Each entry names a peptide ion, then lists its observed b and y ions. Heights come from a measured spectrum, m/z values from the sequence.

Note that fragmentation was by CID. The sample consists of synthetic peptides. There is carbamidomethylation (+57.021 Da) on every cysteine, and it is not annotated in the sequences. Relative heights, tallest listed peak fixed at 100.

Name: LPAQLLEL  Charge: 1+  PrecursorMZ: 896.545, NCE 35
374.229|1[y3] 410.240|34[b4] 487.313|1[y4]
523.324|56[b5] 615.371|4[y5] 636.408|50[b6]
686.408|2[y6] 765.451|100[b7] 783.461|12[y7]

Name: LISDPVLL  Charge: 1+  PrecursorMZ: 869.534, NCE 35
429.234|3[b4] 441.307|24[y4] 526.287|2[b5]
556.334|4[y5] 625.356|36[b6] 643.366|7[y6]
738.440|100[b7]

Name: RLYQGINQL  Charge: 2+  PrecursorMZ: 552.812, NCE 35
260.160|7[y2] 270.192|7[b2] 366.214|6[b6^2]
374.203|42[y3] 423.235|11[b7^2] 433.256|22[b3]
487.287|100[y4] 544.309|94[y5] 561.314|26[b4]
618.336|4[b5] 672.367|12[y6] 731.420|93[b6]
835.431|4[y7] 845.463|21[b7] 973.521|9[b8]

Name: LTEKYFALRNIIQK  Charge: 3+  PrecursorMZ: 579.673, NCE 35
215.139|4[b2] 275.171|4[y2] 344.182|1[b3]
386.245|2[y6^2] 388.255|3[y3] 442.787|3[y7^2]
472.277|2[b4] 478.306|5[y8^2] 501.340|2[y4]
551.840|17[y9^2] 561.819|9[b9^2] 615.382|6[y5]
618.840|6[b10^2] 633.372|33[y10^2] 635.340|6[b5]
675.382|26[b11^2] 697.419|54[y11^2] 731.924|17[b12^2]
761.941|100[y12^2] 771.484|2[y6] 782.408|4[b6]
795.954|37[b13^2] 812.464|37[y13^2] 853.445|2[b7]
884.568|1[y7] 955.605|2[y8] 966.529|1[b8]
1102.673|1[y9] 1122.631|1[b9]

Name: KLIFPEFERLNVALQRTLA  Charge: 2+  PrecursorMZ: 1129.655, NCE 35
355.270|6[b3] 460.288|10[y4] 493.293|3[y9^2]
502.339|29[b4] 588.346|13[y5] 599.392|5[b5]
627.886|23[y11^2] 692.407|4[y12^2] 694.390|3[b11^2]
701.430|20[y6] 728.434|19[b6] 743.924|8[b12^2]
765.941|74[y13^2] 772.468|41[y7] 779.443|11[b13^2]
830.462|7[y14^2] 835.985|13[b14^2] 871.536|28[y8]
875.503|7[b7] 878.989|34[y15^2] 900.014|12[b15^2]
952.523|62[y16^2] 978.065|100[b16^2] 985.579|47[y9]
1004.545|50[b8] 1009.065|45[y17^2] 1028.589|35[b17^2]
1065.607|32[y18^2] 1085.131|75[b18^2] 1098.663|78[y10]
1160.646|22[b9] 1254.764|79[y11] 1273.730|9[b10]
1383.807|5[y12] 1387.773|17[b11] 1486.842|18[b12]
1530.875|30[y13] 1557.879|18[b13] 1659.918|2[y14]
1670.963|22[b14] 1756.970|14[y15] 1799.021|13[b15]
1904.039|3[y16]

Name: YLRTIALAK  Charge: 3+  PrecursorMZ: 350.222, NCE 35
147.113|7[y1] 166.121|3[y3^2] 201.639|10[y4^2]
217.132|1[b3^2] 218.150|13[y2] 258.181|3[y5^2]
267.655|4[b4^2] 277.155|13[b2] 324.197|22[b5^2]
331.234|36[y3] 359.716|10[b6^2] 386.756|85[y7^2]
402.271|100[y4] 416.258|4[b7^2] 433.256|7[b3]
443.298|65[y8^2] 451.777|1[b8^2] 515.355|3[y5]
534.303|7[b4] 647.388|7[b5] 718.425|4[b6]

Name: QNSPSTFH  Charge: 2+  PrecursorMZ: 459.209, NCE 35
156.077|8[y1] 243.109|25[b2] 294.642|67[y5^2]
303.145|33[y2] 330.141|25[b3] 338.158|33[y6^2]
404.193|42[y3] 427.194|17[b4] 491.225|25[y4]
588.278|100[y5] 675.310|33[y6] 789.353|8[y7]

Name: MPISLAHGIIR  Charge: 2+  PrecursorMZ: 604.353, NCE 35
229.101|2[b2] 288.203|3[y2] 298.187|4[y5^2]
342.185|14[b3] 375.702|1[b7^2] 390.248|1[y7^2]
401.287|3[y3] 429.217|3[b4] 433.764|6[y8^2]
458.309|19[y4] 490.306|11[y9^2] 538.832|32[y10^2]
542.301|6[b5] 595.367|100[y5] 613.338|1[b6]
666.405|28[y6] 750.397|8[b7] 779.489|12[y7]
807.418|2[b8] 866.521|31[y8] 920.502|4[b9]
979.605|10[y9] 1033.586|5[b10] 1076.657|5[y10]

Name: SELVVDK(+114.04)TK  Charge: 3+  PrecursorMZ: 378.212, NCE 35
147.113|8[y1] 217.082|51[b2] 245.653|5[y3^2]
248.160|13[y2] 303.166|11[y4^2] 330.166|15[b3]
352.701|27[y5^2] 402.235|25[y6^2] 429.234|24[b4]
443.237|2[b7^2] 458.777|100[y7^2] 490.298|11[y3]
493.761|3[b8^2] 523.298|3[y8^2] 528.303|9[b5]
605.325|23[y4] 643.330|2[b6] 704.394|29[y5]
803.462|1[y6]

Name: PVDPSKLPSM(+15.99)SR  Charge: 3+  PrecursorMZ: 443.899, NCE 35
197.128|15[b2] 262.151|1[y2] 297.139|27[y5^2]
312.155|31[b3] 353.681|14[y6^2] 369.213|11[b7^2]
409.208|2[b4] 417.729|4[y7^2] 461.256|4[b9^2]
496.240|8[b5] 509.771|56[y9^2] 534.773|10[b10^2]
567.285|100[y10^2] 593.271|49[y5] 616.819|21[y11^2]
624.335|13[b6] 706.355|7[y6] 737.419|5[b7]

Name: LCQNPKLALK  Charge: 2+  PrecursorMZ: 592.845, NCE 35
260.197|4[y2] 274.122|31[b2] 286.710|4[y5^2]
331.234|7[y3] 371.189|3[b6^2] 392.258|1[y7^2]
402.181|21[b3] 427.731|1[b7^2] 444.318|8[y4]
456.287|6[y8^2] 463.250|2[b8^2] 516.224|3[b4]
519.792|6[b9^2] 536.303|40[y9^2] 572.413|7[y5]
613.276|1[b5] 669.466|2[y6] 741.371|4[b6]
783.509|100[y7] 854.455|7[b7] 911.567|57[y8]
925.492|7[b8] 1038.576|13[b9] 1071.598|1[y9]

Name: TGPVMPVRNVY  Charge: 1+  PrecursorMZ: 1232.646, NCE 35
486.238|6[b5] 551.294|8[y4] 583.291|3[b6]
650.362|3[y5] 682.359|6[b7] 747.415|28[y6]
838.460|51[b8] 878.455|18[y7] 952.503|57[b9]
977.524|2[y8] 1051.572|100[b10] 1074.576|17[y9]
1131.598|18[y10]